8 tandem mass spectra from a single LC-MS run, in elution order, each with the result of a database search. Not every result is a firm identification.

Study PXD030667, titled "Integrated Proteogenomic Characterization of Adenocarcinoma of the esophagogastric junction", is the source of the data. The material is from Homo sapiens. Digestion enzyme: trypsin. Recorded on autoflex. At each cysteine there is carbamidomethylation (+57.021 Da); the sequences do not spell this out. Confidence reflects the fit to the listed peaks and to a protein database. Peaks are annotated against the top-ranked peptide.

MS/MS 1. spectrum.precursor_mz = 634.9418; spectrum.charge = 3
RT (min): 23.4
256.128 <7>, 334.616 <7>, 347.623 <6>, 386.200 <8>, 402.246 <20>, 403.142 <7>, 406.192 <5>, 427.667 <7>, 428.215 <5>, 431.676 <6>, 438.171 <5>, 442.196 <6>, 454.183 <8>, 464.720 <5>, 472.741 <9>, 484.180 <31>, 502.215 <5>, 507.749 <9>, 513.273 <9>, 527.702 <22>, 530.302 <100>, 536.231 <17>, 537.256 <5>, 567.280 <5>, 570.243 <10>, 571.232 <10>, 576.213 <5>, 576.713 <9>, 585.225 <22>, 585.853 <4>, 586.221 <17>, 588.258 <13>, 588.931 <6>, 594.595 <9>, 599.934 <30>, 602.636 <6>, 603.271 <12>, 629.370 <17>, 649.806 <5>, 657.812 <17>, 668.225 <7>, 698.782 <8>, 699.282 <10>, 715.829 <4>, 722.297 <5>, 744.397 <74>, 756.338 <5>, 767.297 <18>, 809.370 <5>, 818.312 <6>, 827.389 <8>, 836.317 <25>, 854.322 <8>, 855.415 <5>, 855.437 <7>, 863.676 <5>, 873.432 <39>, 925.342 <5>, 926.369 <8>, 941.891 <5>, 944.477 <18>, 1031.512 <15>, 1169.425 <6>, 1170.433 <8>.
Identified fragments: y3 at 402.246 | y4 at 530.302 | y5 at 629.370 | y6 at 744.397 | y7 at 873.432 | y8 at 944.477 | y8 2+ at 472.741 | y9 at 1031.512 | y4-NH3 at 513.273 | y7-H2O 2+ at 428.215 | y9-NH3 2+ at 507.749 | y12-H3PO4 2+ at 657.812 | b3-NH3 at 256.128 | internal SAED at 403.142
Proposed peptides: {"GSKSMS(+79.97)DVSAEDVQNLR": "medium, 70%", "GSKS(+79.97)MSDVSAEDVQNLR": "very low, 20%", "GS(+79.97)KSMSDVSAEDVQNLR": "very low, 10%"}
Same sequence; the site is what is uncertain.
Organism: Homo sapiens | Neutral mass: 1901.804 Da

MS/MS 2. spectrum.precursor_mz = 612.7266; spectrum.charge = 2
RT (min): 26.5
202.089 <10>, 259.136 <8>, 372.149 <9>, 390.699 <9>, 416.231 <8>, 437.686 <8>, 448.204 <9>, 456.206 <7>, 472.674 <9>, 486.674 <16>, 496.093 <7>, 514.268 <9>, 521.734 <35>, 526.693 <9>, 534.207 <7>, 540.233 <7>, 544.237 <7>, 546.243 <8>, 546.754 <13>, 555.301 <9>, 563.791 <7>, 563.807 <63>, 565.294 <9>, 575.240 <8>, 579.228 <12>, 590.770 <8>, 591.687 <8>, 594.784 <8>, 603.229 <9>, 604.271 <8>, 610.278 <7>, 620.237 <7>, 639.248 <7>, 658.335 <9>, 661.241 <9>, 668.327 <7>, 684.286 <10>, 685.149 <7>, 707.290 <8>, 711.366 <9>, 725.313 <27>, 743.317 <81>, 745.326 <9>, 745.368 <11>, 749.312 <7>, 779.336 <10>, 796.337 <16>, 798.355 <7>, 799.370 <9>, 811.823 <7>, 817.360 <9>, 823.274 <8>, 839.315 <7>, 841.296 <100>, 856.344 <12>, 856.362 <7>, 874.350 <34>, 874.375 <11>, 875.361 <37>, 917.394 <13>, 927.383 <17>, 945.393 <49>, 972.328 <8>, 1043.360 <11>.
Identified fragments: b7 at 841.296 | b8 at 972.328 | b8 2+ at 486.674 | b9 at 1043.360 | b7-H3PO4 at 743.317 | b7-H2O at 823.274 | b8-H3PO4 at 874.350 | b8-H3PO4 2+ at 437.686 | b9-H3PO4 at 945.393 | b8-H3PO4 isotope at 875.361
Proposed peptides: {"S(+79.97)SKEEAEMAY": "very low, 20%", "SS(+79.97)KEEAEMAY": "very low, 10%", "anything else": "medium, 70%"}
Same sequence; the site is what is uncertain.
Neutral mass: 1223.439 Da

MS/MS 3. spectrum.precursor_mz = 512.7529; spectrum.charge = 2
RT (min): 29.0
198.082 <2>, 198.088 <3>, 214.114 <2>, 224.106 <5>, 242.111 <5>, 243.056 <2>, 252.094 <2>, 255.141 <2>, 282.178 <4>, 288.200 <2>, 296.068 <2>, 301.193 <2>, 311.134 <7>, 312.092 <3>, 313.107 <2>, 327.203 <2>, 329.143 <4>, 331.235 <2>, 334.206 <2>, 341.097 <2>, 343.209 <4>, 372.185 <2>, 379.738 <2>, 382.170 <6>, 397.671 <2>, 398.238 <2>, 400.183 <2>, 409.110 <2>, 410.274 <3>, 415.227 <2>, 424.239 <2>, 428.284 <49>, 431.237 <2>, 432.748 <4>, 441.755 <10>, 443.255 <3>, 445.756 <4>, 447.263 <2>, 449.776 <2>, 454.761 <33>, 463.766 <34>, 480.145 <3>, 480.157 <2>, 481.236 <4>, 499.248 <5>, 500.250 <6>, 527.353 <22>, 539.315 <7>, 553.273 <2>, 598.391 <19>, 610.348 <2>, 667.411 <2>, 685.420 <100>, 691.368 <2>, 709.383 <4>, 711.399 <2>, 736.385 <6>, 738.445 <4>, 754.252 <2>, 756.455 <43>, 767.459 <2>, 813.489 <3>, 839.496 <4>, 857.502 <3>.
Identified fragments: y3 at 331.235 | y4 at 428.284 | y5 at 527.353 | y6 at 598.391 | y7 at 685.420 | y8 at 756.455 | y9 at 857.502 | y4-H2O at 410.274 | y7-H2O at 667.411 | y7-H2O 2+ at 334.206 | y8-H2O at 738.445 | y9-H2O at 839.496 | b3-H3PO4 at 242.111 | b4-H3PO4 at 329.143 | b4-H2O at 409.110 | b5-H3PO4 at 400.183 | b5-H2O at 480.145 | b6-H3PO4 at 499.248 | b8-H3PO4 at 709.383 | a3 at 312.092 | p-H3PO4 2+ at 463.766 | internal PLA at 282.178
Proposed peptides: {"S(+79.97)TASAVPLAK": "high, 98%"}
Mods: phosphorylation on S1 | Calculated monoisotopic mass: 1023.5002 Da | Organism: Homo sapiens | Neutral mass: 1023.491 Da

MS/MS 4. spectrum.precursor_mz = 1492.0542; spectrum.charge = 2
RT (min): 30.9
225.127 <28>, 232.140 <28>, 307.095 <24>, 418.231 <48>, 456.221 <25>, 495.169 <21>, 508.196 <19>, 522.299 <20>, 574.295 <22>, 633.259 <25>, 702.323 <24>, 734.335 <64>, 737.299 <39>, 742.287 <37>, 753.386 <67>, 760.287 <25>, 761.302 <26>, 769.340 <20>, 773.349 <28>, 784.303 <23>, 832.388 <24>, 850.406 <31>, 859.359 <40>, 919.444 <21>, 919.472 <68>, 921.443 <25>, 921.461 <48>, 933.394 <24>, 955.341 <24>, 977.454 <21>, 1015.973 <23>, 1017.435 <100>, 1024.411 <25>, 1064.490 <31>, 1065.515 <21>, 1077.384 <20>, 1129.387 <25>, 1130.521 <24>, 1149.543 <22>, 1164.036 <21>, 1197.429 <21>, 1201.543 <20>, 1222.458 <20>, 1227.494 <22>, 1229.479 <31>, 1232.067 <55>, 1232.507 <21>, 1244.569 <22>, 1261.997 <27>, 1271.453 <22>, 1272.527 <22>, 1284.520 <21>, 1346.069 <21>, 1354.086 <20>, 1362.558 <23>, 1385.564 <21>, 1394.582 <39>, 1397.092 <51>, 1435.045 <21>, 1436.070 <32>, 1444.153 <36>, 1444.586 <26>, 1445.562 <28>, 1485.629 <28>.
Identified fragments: y4 at 418.231 | y7 at 753.386 | y9 at 1017.435 | y10 at 1130.521 | b8 at 760.287 | b9 at 859.359 | b8-H2O at 742.287
Proposed peptides: {"GECSGPATVNNSS(+79.97)DTES(+79.97)IPS(+79.97)PHTEAAK": "very low, 20%", "GECSGPATVNNSSDT(+79.97)ES(+79.97)IPS(+79.97)PHTEAAK": "very low, 10%", "GECSGPATVNNS(+79.97)SDTES(+79.97)IPS(+79.97)PHTEAAK": "very low, 10%", "GECSGPATVNNSS(+79.97)DT(+79.97)ESIPS(+79.97)PHTEAAK": "very low, 10%", "anything else": "low, 50%"}
Same sequence; the site is what is uncertain.
Neutral mass: 2982.094 Da

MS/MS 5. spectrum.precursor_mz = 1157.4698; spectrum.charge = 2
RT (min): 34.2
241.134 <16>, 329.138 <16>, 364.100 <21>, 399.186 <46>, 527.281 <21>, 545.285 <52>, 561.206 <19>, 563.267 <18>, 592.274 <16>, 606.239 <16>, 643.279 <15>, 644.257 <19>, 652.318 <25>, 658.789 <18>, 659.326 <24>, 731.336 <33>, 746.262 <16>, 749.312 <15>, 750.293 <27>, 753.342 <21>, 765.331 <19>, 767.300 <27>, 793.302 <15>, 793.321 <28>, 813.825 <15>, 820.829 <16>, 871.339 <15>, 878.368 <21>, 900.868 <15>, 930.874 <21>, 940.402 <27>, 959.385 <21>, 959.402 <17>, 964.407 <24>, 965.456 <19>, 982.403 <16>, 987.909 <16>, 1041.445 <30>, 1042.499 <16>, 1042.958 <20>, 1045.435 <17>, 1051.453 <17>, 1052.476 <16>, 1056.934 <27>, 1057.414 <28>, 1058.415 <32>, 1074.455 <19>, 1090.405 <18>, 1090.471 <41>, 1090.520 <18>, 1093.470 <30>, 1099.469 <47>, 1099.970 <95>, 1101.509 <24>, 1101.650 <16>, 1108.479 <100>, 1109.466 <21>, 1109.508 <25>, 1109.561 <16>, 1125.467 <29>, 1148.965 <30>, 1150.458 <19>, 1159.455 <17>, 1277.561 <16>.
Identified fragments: y5 at 643.279 | y9 at 1057.414 | y15 2+ at 878.368 | y19 2+ at 1099.970 | b4 at 399.186 | b7 at 793.321 | b8 at 940.402 | b9 at 1041.445 | y5-H3PO4 at 545.285 | y6-H3PO4 at 659.326 | y8-H2O at 982.403 | y10-H3PO4 at 1074.455 | y14-H2O 2+ at 820.829 | a7 at 765.331 | p-H3PO4 2+ at 1108.479 | p-NH3 2+ at 1148.965 | y9 isotope at 1058.415
Proposed peptides: {"DSPVCPHFTTN(+0.98)GNENS(+79.97)SIEK": "very low, 30%", "DSPVCPHFTTNGNENSS(+79.97)IEK with an M+1 precursor": "very low, 10%", "DSPVCPHFTTNGNEN(+0.98)S(+79.97)SIEK": "very low, 10%", "anything else": "low, 50%"}
Neutral mass: 2312.925 Da

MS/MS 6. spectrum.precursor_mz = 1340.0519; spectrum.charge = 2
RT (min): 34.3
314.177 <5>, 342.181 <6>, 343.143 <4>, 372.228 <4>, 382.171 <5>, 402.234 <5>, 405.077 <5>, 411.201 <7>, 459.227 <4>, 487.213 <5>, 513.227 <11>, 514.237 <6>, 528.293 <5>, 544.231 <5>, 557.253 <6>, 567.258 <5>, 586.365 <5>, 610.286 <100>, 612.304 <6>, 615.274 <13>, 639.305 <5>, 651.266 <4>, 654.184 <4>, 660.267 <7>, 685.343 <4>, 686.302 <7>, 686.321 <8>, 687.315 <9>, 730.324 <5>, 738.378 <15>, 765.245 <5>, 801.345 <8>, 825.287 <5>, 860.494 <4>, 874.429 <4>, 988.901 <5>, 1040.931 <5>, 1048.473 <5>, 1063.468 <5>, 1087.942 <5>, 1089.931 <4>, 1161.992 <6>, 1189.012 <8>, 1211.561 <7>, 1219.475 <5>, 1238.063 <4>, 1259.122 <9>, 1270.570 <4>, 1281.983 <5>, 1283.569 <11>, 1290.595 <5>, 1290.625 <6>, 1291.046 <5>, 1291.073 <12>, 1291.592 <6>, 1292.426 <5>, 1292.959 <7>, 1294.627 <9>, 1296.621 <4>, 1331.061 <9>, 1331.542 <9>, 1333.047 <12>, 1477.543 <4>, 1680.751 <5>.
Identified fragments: y4 at 513.227 | y5 at 610.286 | y6 at 738.378 | y11 at 1294.627 | b5 at 487.213 | b6 at 615.274 | b7 at 686.302 | b8 at 801.345 | y18-NH3 2+ at 988.901 | y20-H2O 2+ at 1087.942 | p-H3PO4 2+ at 1291.073 | p-H2O 2+ at 1331.061 | p-NH3 2+ at 1331.542 | internal PPF at 342.181 | internal PKDES at 557.253
Proposed peptides: {"AASEQQADTSGGDS(+79.97)PKDESKPPFSY": "medium, 70%", "AASEQQADTS(+79.97)GGDSPKDESKPPFSY": "very low, 10%", "AASEQQADT(+79.97)SGGDSPKDESKPPFSY": "very low, 5%"}
Same sequence; the site is what is uncertain.
Organism: Homo sapiens | Neutral mass: 2678.089 Da

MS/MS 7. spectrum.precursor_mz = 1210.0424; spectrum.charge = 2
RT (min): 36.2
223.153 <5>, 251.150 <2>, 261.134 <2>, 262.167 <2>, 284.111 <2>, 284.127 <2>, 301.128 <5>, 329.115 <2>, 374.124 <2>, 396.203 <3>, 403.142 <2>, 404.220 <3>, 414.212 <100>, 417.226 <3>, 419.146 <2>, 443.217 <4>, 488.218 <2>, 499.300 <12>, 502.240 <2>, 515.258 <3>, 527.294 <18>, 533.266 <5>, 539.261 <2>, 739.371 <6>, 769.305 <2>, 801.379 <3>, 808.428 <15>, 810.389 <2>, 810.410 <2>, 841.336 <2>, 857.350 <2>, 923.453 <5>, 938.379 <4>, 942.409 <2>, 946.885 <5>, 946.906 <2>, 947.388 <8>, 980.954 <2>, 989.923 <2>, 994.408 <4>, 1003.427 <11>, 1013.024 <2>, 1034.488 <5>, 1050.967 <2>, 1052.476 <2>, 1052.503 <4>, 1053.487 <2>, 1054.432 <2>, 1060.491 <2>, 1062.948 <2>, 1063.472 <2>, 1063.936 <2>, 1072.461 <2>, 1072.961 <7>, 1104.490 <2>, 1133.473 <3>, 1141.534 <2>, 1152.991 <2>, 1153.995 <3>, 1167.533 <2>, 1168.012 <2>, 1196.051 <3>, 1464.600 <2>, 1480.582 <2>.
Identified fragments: y3 at 404.220 | y4 at 533.266 | y6 at 808.428 | y7 at 923.453 | y8 at 1052.503 | y9 at 1167.533 | y16 2+ at 946.885 | y17 2+ at 1003.427 | b3 at 414.212 | b4 at 527.294 | b6 at 739.371 | b7 at 810.410 | b18 2+ at 1072.461 | y4-H2O at 515.258 | y8-H2O at 1034.488 | y16-NH3 2+ at 938.379 | y17-H2O 2+ at 994.408 | y18-H2O 2+ at 1062.948 | b3-H2O at 396.203 | b18-NH3 2+ at 1063.936 | a4 at 499.300 | internal HL-CO at 223.153 | internal HL at 251.150 | internal YH at 301.128 | y16 2+ isotope at 947.388
Proposed peptides: {"IYHLPDAES(-18.01)DEDEDFKEQTR": "low, 55%", "IYHLPDAESD(-18.01)EDEDFKEQTR": "very low, 15%", "IYHLPDAESDE(-18.01)DEDFKEQTR": "very low, 5%", "IYHLPDAE(-18.01)SDEDEDFKEQTR": "very low, 5%", "anything else": "very low, 20%"}
Same sequence; the site is what is uncertain.
Organism: Homo sapiens | Neutral mass: 2418.070 Da

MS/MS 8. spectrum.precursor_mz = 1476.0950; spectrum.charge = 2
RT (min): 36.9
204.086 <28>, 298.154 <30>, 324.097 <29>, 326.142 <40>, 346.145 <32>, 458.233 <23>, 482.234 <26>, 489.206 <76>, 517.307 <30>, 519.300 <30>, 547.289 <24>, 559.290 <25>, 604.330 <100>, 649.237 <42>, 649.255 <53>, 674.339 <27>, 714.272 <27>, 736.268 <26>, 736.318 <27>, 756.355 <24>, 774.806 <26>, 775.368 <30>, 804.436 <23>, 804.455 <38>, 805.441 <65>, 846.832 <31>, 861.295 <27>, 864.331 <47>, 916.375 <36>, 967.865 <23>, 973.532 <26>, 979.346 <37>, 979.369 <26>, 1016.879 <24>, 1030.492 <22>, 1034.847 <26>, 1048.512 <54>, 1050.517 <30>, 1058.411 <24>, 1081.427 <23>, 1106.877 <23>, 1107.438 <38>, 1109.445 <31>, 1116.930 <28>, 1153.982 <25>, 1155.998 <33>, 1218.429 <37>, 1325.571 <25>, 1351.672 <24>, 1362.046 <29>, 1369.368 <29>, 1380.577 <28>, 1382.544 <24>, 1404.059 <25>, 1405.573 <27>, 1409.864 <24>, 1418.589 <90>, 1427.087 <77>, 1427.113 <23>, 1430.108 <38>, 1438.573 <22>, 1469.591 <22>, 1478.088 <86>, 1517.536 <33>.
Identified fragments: y5 at 517.307 | y6 at 604.330 | y8 at 804.455 | y10 at 1048.512 | b3 at 326.142 | b4 at 489.206 | b5 at 649.237 | b6 at 736.268 | b7 at 864.331 | b8 at 979.346 | b16 2+ at 1016.879 | y10-H2O at 1030.492 | b12-H3PO4 at 1418.589 | b16-H3PO4 2+ at 967.865 | a3 at 298.154 | p-H3PO4 2+ at 1427.113
Proposed peptides: {"STHYCSQDQLT(+79.97)DEEEEDTVSAADLK": "high, 99%"}
Mods: phosphorylation on T11 | Calculated monoisotopic mass: 2950.1699 Da | Organism: Homo sapiens | Neutral mass: 2950.175 Da